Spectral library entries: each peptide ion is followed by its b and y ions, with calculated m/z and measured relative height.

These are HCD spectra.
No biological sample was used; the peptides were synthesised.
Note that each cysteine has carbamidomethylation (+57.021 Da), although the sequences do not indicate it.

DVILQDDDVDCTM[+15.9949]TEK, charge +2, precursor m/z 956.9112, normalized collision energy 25
147.113	5	y1
215.103	41	b2
276.155	4	y2
328.187	100	b3
377.203	8	y3
441.271	33	b4
524.238	7	y4
569.329	5	b5
625.286	8	y5
684.356	5	b6
736.779	21	y12 2+
785.317	19	y6
793.321	55	y13 2+
799.383	3	b7
849.863	23	y14 2+
900.344	49	y7
914.410	7	b8
999.412	14	y8
1013.479	7	b9
1114.439	16	y9
1128.505	2	b10
1229.466	23	y10
1344.493	76	y11
1472.552	49	y12
1585.636	31	y13
1698.720	1	y14

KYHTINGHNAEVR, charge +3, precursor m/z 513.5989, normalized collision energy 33
175.119	49	y1
265.640	5	b4 2+
274.187	69	y2
292.166	20	b2
363.188	22	y6 2+
391.699	11	y7 2+
403.230	11	y3
429.224	16	b3
448.720	24	y8 2+
474.267	24	y4
476.243	15	b8 2+
530.272	18	b4
533.265	35	b9 2+
555.786	53	y10 2+
568.783	9	b10 2+
588.310	100	y5
624.316	75	y11 2+
633.305	13	b11 2+
705.847	58	y12 2+
725.369	16	y6
782.390	29	y7
814.421	13	b7
896.433	35	y8
1009.517	20	y9
1110.565	20	y10

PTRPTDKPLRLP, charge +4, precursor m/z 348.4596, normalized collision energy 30
116.071	2	y1
193.132	4	y3 2+
199.108	2	b2
226.634	1	b4 2+
249.674	34	y4 2+
277.158	2	b5 2+
334.672	11	b6 2+
355.209	9	b3
385.256	20	y3
388.228	5	b10 3+
398.719	13	b7 2+
425.923	10	b11 3+
431.926	37	y11 3+
447.246	4	b8 2+
498.340	100	y4
553.309	3	b5
581.838	3	b10 2+
668.336	32	b6
796.431	15	b7
939.562	3	y8

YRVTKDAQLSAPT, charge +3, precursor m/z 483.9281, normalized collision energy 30
120.066	17	y1
217.118	100	y2
288.155	3	y3
320.172	6	b2
382.208	17	b6 2+
417.727	12	b7 2+
419.240	2	b3
481.756	16	b8 2+
516.272	7	y10 2+
520.288	15	b4
538.298	15	b9 2+
565.806	3	y11 2+
581.814	15	b10 2+
617.333	51	b11 2+
648.383	8	b5
763.410	9	b6
834.447	7	b7
962.505	5	b8

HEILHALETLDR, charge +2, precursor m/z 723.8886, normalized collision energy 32
175.119	38	y1
267.109	100	b2
290.146	3	y2
380.193	54	b3
403.230	3	y3
477.754	17	y8 2+
493.277	30	b4
504.278	15	y4
522.777	1	b9 2+
534.296	7	y9 2+
590.838	6	y10 2+
630.336	16	b5
633.320	12	y5
636.833	2	b11 2+
655.359	17	y11 2+
701.373	8	b6
746.404	27	y6
814.457	5	b7
817.441	64	y7
943.500	5	b8
954.500	93	y8
1067.584	72	y9
1180.668	67	y10
1272.658	6	b11
1309.711	19	y11

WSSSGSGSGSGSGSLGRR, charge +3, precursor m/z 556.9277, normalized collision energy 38
175.119	23	y1
274.119	9	b2
323.193	2	y6 2+
388.242	3	y3
395.220	5	y8 2+
438.736	6	y9 2+
467.247	14	y10 2+
501.326	1	y4
510.763	15	y11 2+
539.273	40	y12 2+
582.789	31	y13 2+
611.300	53	y14 2+
645.379	2	y6
654.816	59	y15 2+
698.332	100	y16 2+
732.411	1	y7
741.848	92	y17 2+
789.433	2	y8
876.465	1	y9
933.486	4	y10

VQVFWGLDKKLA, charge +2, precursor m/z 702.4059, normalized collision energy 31
203.139	6	y2
228.134	100	b2
327.203	43	b3
331.234	7	y3
459.329	14	y4
465.774	3	y8 2+
474.271	8	b4
539.308	5	y9 2+
574.356	4	y5
588.842	8	y10 2+
601.340	5	b10 2+
652.872	5	y11 2+
657.882	13	b11 2+
660.350	4	b5
687.440	2	y6
717.372	2	b6
744.461	23	y7
930.541	23	y8
945.483	2	b8
1077.609	30	y9
1176.678	27	y10
1201.673	4	b10

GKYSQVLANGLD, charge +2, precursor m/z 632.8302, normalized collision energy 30
134.045	35	y1
186.124	34	b2
247.129	76	y2
304.150	14	y3
349.187	12	b3
418.193	12	y4
436.219	7	b4
481.259	6	b9 2+
489.230	14	y5
509.769	55	b10 2+
564.278	19	b5
566.311	8	b11 2+
602.314	15	y6
663.346	56	b6
701.383	14	y7
776.430	63	b7
847.467	53	b8
961.510	19	b9
1018.532	100	b10

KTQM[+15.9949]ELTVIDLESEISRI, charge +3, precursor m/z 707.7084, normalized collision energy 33
132.102	18	y1
288.203	14	y2
358.208	19	b3
374.189	3	b6 2+
375.235	35	y3
424.713	21	b7 2+
474.247	5	b8 2+
488.319	44	y4
505.244	4	b4
530.789	4	b9 2+
588.302	5	b10 2+
617.362	29	y5
634.286	15	b5
704.394	100	y6
747.371	26	b6
817.403	7	b14 2+
833.436	81	y7
848.418	52	b7
946.520	26	y8
947.487	74	b8
995.512	10	b17 2+
1060.571	16	b9
1061.547	46	y9
1174.631	16	y10
1175.598	40	b10

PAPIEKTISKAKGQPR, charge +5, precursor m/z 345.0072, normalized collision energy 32
136.589	4	y2 2+
169.097	54	b2
175.119	55	y1
262.164	2	y7 3+
266.150	10	b3
272.172	55	y2
291.175	3	y8 3+
293.177	13	y5 2+
328.696	20	y6 2+
362.552	2	y10 3+
379.234	7	b4
392.743	25	y7 2+
400.230	9	y3
405.251	6	y11 3+
436.259	72	y8 2+
448.265	4	y12 3+
457.252	100	y4
485.960	3	y13 3+
492.801	25	y9 2+
508.277	3	b5
518.310	3	y14 3+
533.319	3	b10 2+
543.325	39	y10 2+
585.347	45	y5
607.372	25	y11 2+
656.384	57	y6
671.894	21	y12 2+
784.479	8	y7
871.511	16	y8
984.595	4	y9
1085.643	3	y10

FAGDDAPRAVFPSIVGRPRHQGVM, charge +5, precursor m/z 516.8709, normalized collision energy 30
150.058	37	y1
219.113	39	b2
276.134	3	b3
391.161	3	b4
417.236	3	y11 3+
451.212	13	b9 2+
478.598	34	y13 3+
500.746	15	b10 2+
519.275	15	y9 2+
527.621	4	y14 3+
568.809	59	y10 2+
574.280	7	b11 2+
625.351	46	y11 2+
636.356	5	y17 3+
668.707	23	y18 3+
668.867	68	y12 2+
692.386	19	y19 3+
717.393	100	y13 2+
730.729	33	y20 3+
769.071	17	y21 3+
788.078	28	y22 3+
790.928	9	y14 2+
1000.485	12	b10

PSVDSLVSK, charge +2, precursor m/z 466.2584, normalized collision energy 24
147.113	10	y1
185.092	49	b2
234.145	33	y2
284.160	9	b3
333.213	8	y3
399.187	19	b4
446.297	3	y4
486.219	4	b5
533.329	19	y5
599.304	9	b6
648.356	41	y6
698.372	6	b7
747.425	70	y7
785.404	2	b8
834.457	100	y8

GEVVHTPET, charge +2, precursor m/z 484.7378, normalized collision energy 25
120.066	95	y1
187.071	90	b2
249.108	4	y2
286.140	33	b3
346.161	16	y3
360.687	8	b7 2+
385.208	6	b4
391.706	17	y7 2+
425.209	16	b8 2+
447.209	17	y4
456.227	1	y8 2+
522.267	17	b5
584.267	19	y5
623.315	44	b6
683.336	40	y6
720.367	9	b7
782.404	76	y7
849.410	100	b8